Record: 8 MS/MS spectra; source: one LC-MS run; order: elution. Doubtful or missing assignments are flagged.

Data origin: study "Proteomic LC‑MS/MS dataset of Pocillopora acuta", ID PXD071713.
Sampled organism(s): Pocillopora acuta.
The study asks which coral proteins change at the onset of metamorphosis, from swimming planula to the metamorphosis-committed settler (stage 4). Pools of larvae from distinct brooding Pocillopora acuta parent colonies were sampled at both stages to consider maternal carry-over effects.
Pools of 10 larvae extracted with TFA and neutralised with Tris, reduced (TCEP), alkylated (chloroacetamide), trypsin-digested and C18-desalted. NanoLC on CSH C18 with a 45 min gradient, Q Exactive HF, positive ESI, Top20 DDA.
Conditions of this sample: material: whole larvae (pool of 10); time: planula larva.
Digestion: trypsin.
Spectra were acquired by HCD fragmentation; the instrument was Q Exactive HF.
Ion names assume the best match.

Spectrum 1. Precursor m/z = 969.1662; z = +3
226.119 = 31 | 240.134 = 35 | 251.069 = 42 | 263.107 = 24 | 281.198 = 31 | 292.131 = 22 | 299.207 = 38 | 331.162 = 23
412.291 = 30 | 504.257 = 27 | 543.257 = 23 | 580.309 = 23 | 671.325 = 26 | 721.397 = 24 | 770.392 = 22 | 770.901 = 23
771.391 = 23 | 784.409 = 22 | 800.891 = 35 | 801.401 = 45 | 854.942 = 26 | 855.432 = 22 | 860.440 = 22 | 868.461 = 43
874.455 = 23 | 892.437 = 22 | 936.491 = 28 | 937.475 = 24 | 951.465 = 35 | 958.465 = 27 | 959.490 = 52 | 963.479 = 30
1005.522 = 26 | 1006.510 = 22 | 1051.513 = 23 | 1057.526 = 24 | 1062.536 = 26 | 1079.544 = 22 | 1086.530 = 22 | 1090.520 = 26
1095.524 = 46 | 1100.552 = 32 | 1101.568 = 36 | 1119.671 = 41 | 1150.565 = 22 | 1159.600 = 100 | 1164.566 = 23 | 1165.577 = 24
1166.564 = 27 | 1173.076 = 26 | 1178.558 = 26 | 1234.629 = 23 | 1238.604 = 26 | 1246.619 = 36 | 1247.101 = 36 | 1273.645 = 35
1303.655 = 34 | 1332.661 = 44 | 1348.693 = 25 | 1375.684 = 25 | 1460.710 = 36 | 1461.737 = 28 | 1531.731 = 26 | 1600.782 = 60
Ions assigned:
721.397	y(6)
868.461	y(7) +F
1005.522	y(8) +H
1062.536	y(9) +G
1159.600	y(10) +P
580.309	y(10)++
1273.645	y(11) +N
1600.782	y(14) +PET
800.891	y(14)++
958.465	y(17)++ +NSN
1051.513	y(19)++ +SV
1173.076	y(22)++ +GVS
1246.619	y(23)++ +F
299.207	b(3) +GKI
412.291	b(4) +I
892.437	y(16)-H2O++
1086.530	y(20)-NH3++
1164.566	y(22)-NH3++
281.198	b(3)-H2O
331.162	internal GVSS
Peptide: GKIIFGVSSVNSNPETNPGHFAAYLQR at M+2, probability 0.65; GKIIFGVSSVNSN[Deamidated]PETNPGHFAAYLQR at M+1, probability 0.15; GKIIFGVSSVN[Deamidated]SNPETNPGHFAAYLQR at M+1, probability 0.10
The extra dalton could be deamidation or an isotope peak.
Measured neutral mass: 2904.477 Da (M+2 peak)

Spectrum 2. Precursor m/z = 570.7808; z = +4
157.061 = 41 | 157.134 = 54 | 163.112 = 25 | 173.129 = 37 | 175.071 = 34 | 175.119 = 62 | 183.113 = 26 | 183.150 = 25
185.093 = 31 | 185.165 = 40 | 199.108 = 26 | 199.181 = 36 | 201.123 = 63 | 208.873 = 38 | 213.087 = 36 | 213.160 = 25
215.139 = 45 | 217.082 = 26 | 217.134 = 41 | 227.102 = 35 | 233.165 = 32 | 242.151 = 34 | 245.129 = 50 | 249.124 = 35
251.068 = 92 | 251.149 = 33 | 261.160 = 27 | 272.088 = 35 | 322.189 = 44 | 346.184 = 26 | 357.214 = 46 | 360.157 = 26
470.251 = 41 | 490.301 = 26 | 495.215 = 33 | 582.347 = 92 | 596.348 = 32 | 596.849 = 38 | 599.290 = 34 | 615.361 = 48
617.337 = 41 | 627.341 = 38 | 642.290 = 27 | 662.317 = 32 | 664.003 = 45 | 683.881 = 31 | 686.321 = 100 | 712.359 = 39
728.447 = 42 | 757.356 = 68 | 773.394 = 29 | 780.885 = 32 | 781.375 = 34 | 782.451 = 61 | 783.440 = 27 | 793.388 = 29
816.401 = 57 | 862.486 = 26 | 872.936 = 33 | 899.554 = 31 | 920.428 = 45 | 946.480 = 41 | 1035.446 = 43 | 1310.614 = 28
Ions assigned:
175.119	y(1) +R
470.251	y(4) +SHA
599.290	y(5) +E
686.321	y(6) +S
757.356	y(7) +A
920.428	y(8) +Y
1035.446	y(9) +D
1310.614	y(11) +FK
712.359	y(12)++ +L
780.885	y(13)++ +H
816.401	y(14)++ +A
872.936	y(15)++ +I
946.480	y(16)++ +F
175.071	b(2) +SS
157.061	b(2)-H2O
272.088	b(3)-H2O
322.189	internal IAH
360.157	internal DPF
Peptide: SSDPFIAHLFKDYASESHAR at M+2, probability 0.99
Modified residues: none
Molecular formula: C102H148N28O32
Cleavages seen: 14 of 19
Measured neutral mass: 2279.094 Da (M+2 peak)

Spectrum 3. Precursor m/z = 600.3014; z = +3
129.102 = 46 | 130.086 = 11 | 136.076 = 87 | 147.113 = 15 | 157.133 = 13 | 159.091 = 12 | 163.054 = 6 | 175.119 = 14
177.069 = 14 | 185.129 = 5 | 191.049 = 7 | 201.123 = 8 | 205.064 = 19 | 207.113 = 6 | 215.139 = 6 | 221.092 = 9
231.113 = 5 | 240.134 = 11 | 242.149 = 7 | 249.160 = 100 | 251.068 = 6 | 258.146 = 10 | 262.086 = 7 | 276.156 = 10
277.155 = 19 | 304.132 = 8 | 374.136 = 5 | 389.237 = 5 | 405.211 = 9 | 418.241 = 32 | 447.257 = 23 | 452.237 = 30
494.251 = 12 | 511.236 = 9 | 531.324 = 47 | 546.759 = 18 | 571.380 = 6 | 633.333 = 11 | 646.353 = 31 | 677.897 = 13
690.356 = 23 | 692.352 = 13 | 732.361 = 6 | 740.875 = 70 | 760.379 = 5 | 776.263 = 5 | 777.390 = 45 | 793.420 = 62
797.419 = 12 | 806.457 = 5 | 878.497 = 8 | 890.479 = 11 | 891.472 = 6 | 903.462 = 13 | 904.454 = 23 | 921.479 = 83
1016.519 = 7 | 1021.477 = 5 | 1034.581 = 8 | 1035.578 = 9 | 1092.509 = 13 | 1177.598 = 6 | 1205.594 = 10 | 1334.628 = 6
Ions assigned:
147.113	y(1) +K
276.156	y(2) +E
389.237	y(3) +I
692.352	y(11)++
740.875	y(12)++ +P
494.251	y(12)+++
797.419	y(13)++ +I
205.064	b(2) +TC
129.102	y(1)-H2O
130.086	y(1)-NH3
258.146	y(2)-H2O
732.361	y(12)-NH3++
177.069	a(2)
Peptide: TCIPSFREEFQAIEK at M+1, probability 0.90
Measured neutral mass: 1797.882 Da (M+1 peak)

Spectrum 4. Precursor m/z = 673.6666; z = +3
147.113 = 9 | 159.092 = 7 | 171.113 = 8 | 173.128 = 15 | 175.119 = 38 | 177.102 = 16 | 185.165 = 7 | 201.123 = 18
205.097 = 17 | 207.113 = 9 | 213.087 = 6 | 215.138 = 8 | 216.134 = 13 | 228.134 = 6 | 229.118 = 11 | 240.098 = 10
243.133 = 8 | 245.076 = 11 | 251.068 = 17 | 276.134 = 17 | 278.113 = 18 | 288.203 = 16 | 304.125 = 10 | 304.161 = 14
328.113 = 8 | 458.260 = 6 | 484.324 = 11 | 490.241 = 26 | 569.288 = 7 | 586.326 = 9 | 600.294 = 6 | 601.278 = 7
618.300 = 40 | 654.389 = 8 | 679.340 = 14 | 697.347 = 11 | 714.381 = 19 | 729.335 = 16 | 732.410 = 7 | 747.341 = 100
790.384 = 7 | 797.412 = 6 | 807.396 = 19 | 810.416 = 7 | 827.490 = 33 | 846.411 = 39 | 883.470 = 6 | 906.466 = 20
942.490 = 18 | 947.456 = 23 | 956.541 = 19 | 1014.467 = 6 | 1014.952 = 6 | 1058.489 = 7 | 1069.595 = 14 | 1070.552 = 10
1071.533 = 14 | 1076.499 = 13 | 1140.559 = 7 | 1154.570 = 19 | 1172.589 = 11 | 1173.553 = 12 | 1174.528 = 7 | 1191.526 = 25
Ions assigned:
175.119	y(1) +R
304.161	y(2) +E
490.241	y(3) +W
618.300	y(4) +Q
747.341	y(5) +E
846.411	y(6) +V
947.456	y(7) +T
1076.499	y(8) +E
1191.526	y(9) +D
216.134	b(2) +SK
458.260	b(4) +LE
586.326	b(5) +Q
714.381	b(6) +Q
942.490	b(8) +ID
1071.533	b(9) +E
1172.589	b(10) +T
600.294	y(4)-H2O
601.278	y(4)-NH3
729.335	y(5)-H2O
1058.489	y(8)-H2O
569.288	b(5)-NH3
697.347	b(6)-NH3
1154.570	b(10)-H2O
173.128	internal TV-CO
201.123	internal TV
215.138	internal LE-CO
229.118	internal ID
243.133	internal LE
245.076	internal DE
159.092	imm(W)
Peptide: SKLEQQIDETVEQWER at M+1, probability 0.99
Modified residues: none
Molecular formula: C86H136N24O32
Cleavages seen: 13 of 15
Measured neutral mass: 2017.978 Da (M+1 peak)

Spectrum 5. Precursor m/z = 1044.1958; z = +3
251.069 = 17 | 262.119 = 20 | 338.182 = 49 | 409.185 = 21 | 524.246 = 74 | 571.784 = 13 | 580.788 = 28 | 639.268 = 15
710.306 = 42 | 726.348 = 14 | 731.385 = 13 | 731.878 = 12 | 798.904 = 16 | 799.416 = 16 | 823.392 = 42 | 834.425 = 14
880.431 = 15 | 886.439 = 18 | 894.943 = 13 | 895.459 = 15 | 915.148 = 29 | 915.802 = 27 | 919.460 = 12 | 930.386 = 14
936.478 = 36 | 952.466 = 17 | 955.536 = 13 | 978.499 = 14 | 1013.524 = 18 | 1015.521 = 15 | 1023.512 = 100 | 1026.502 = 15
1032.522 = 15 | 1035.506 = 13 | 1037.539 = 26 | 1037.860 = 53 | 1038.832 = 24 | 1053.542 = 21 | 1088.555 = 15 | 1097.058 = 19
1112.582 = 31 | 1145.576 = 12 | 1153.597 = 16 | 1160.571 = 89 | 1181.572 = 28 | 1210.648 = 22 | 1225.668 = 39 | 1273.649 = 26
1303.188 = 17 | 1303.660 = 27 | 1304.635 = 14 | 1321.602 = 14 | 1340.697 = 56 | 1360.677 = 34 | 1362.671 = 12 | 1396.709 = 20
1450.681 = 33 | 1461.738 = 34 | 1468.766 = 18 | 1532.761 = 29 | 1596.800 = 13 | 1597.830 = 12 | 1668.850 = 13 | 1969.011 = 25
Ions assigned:
338.182	y(2) +YR
524.246	y(4) +GE
639.268	y(5) +D
710.306	y(6) +A
823.392	y(7) +I
936.478	y(8) +L
1023.512	y(9) +S
1160.571	y(10) +H
580.788	y(10)++
1273.649	y(11) +L
1360.677	y(12) +S
1461.738	y(13) +T
1532.761	y(14) +A
894.943	y(16)++ +QQ
952.466	y(17)++ +D
1013.524	b(9)
1112.582	b(10) +V
1225.668	b(11) +I
1340.697	b(12) +D
1468.766	b(13) +Q
1596.800	b(14) +Q
798.904	b(14)++
834.425	b(15)++ +A
1969.011	b(18) +TSL
1053.542	b(19)++ +H
1097.058	b(20)++ +S
1153.597	b(21)++ +L
1303.188	b(24)++ +IAD
919.460	y(8)-NH3
571.784	y(10)-H2O++
886.439	y(16)-NH3++
1088.555	b(20)-NH3++
1037.539	parent-H2O+++
1037.860	parent-NH3+++
Peptide: VGNDPVRFQVIDQQATSLHSLIADGEYR at M+2, probability 0.99
Modified residues: none
Molecular formula: C136H214N40O45
Cleavages seen: 17 of 27
Measured neutral mass: 3129.566 Da (M+2 peak)

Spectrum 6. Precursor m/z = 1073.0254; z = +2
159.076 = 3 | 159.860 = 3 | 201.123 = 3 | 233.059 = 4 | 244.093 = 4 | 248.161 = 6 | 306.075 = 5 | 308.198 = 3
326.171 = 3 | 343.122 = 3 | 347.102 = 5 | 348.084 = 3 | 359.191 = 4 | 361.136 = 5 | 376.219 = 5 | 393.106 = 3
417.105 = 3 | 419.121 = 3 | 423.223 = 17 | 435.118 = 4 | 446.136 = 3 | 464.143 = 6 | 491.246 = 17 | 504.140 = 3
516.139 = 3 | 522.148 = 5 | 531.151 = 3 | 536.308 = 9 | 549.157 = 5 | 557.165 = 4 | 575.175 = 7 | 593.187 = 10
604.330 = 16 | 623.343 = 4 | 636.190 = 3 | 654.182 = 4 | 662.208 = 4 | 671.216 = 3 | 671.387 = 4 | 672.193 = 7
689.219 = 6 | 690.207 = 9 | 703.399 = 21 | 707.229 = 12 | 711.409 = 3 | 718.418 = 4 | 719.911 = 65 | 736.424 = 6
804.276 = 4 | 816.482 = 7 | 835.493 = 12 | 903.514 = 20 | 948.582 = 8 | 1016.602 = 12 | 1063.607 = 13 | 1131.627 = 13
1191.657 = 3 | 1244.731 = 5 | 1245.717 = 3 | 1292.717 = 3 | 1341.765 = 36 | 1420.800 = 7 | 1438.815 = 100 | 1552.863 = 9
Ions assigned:
248.161	y(2) +TK
376.219	y(3) +Q
491.246	y(4) +D
604.330	y(5) +I
703.399	y(6) +V
816.482	y(7) +I
903.514	y(8) +S
1016.602	y(9) +I
1131.627	y(10) +D
1341.765	y(12) +PL
671.387	y(12)++
1438.815	y(13) +P
719.911	y(13)++
1552.863	y(14) +N
159.076	b(2) +AS
361.136	b(4) +SD
464.143	b(5) +C
593.187	b(6) +E
707.229	b(7) +N
804.276	b(8) +P
359.191	y(3)-NH3
1420.800	y(13)-H2O
343.122	b(4)-H2O
446.136	b(5)-H2O
575.175	b(6)-H2O
689.219	b(7)-H2O
690.207	b(7)-NH3
201.123	internal IS
233.059	internal CE
244.093	internal EN
306.075	internal SDC
308.198	internal PPL
326.171	internal PLD
347.102	internal CEN
348.084	internal DCE
393.106	internal SSDC
423.223	internal PPLD
435.118	internal SDCE
536.308	internal PPLDI
623.343	internal PPLDIS
Peptide: ASSDCENPPLDISIVIDQTK, probability 0.90
Measured neutral mass: 2144.036 Da

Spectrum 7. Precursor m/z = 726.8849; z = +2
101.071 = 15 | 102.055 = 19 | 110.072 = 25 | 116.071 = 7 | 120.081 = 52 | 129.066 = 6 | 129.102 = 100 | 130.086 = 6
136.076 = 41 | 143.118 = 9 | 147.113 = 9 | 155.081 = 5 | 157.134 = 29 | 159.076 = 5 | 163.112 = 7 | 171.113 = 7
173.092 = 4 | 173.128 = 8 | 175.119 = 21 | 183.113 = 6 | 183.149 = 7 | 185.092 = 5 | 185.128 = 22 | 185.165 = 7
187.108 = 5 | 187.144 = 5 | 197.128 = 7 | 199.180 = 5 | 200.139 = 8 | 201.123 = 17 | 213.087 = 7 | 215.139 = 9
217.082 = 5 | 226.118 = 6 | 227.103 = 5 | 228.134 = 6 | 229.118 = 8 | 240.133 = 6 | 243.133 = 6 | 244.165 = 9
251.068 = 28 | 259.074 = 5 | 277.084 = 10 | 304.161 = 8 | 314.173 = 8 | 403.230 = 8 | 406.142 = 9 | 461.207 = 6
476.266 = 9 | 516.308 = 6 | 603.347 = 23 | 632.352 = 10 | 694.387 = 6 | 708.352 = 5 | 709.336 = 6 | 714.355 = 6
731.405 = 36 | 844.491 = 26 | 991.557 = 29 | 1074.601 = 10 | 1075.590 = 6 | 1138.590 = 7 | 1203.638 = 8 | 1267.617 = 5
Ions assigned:
175.119	y(1) +R
304.161	y(2) +E
403.230	y(3) +V
603.347	y(5) +SL
731.405	y(6) +Q
844.491	y(7) +L
991.557	y(8) +F
1138.590	y(9) +M[Oxidation]
185.128	b(2) +AL
314.173	b(3) +E
461.207	b(4) +M[Oxidation]
1074.601	y(9)-CH4SO
1203.638	y(10)-CH4SO
157.134	a(2)
694.387	parent-CH4SO++
101.071	imm(Q)
102.055	imm(E)
120.081	imm(F)
Peptide: ALEM[Oxidation]FLQSLVER at M+1, probability 0.99
Modified residues: oxidation on M4
Molecular formula: C64H106N16O20S
Cleavages seen: 9 of 11
Measured neutral mass: 1451.755 Da (M+1 peak)

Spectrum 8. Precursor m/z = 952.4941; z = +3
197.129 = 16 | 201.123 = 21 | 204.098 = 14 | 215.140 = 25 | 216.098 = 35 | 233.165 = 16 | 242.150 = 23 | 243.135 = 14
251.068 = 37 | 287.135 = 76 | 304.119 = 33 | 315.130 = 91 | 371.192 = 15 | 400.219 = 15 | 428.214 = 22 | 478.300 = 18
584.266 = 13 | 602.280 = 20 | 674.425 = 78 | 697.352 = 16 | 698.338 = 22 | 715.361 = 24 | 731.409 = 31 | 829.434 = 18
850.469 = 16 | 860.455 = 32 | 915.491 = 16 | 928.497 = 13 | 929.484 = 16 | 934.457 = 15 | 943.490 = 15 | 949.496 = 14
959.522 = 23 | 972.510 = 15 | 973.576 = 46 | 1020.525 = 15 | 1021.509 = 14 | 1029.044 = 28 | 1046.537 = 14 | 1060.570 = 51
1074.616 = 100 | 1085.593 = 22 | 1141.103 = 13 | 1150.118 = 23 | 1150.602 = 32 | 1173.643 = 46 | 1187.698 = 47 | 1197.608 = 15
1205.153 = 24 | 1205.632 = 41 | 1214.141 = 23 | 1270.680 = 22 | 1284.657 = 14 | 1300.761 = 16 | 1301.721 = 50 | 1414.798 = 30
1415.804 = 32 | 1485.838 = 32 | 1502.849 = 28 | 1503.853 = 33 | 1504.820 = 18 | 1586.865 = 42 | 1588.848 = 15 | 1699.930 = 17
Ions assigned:
731.409	y(6)
860.455	y(7) +E
959.522	y(8) +V
1060.570	y(9) +T
1173.643	y(10) +L
1301.721	y(11) +Q
1414.798	y(12) +L
1485.838	y(13) +A
1586.865	y(14) +T
1699.930	y(15) +L
850.469	y(15)++
1029.044	y(18)++ +NNE
1085.593	y(19)++ +L
1150.118	y(20)++ +E
1214.141	y(21)++ +Q
1270.680	y(22)++ +I
315.130	b(3) +DAQ
428.214	b(4) +I
1284.657	y(11)-NH3
1020.525	y(18)-NH3++
1141.103	y(20)-H2O++
1205.153	y(21)-H2O++
1205.632	y(21)-NH3++
287.135	a(3)
400.219	a(4)
197.129	internal LT-H2O
201.123	internal TV
215.140	internal LT
242.150	internal QI
243.135	internal EL
371.192	internal IQE
1415.804	y(12) 13C
Peptide: DAQIQELNNELTALQLTVEGLEKER at M+1, probability 0.98
Modified residues: none
Molecular formula: C121H204N34O45
Cleavages seen: 15 of 24
Measured neutral mass: 2854.460 Da (M+1 peak)